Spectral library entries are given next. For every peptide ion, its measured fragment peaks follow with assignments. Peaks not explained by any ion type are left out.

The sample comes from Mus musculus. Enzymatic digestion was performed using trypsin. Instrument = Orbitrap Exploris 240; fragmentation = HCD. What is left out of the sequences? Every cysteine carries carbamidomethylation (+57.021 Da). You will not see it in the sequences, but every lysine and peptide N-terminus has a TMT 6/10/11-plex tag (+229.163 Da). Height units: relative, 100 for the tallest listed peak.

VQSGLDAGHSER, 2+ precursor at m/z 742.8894
110.071 36 H immonium
175.119 45 y1
244.093 8 internal-DAG
329.245 32 b1
457.303 21 b2
544.337 8 b3
547.796 6 b9 2+
591.312 7 b10 2+
601.357 11 b4
639.282 5 y6-NH3
656.310 100 y6
686.446 5 a5
714.440 11 b5
733.883 14 p-H2O 2+
734.379 23 p-NH3 2+
771.339 7 y7
829.467 67 b6
900.503 12 b7
941.446 7 y9
957.525 30 b8
1028.476 21 y10
1138.524 7 y11-H2O
1139.507 9 y11-NH3
1156.535 24 y11
Match confidence: firm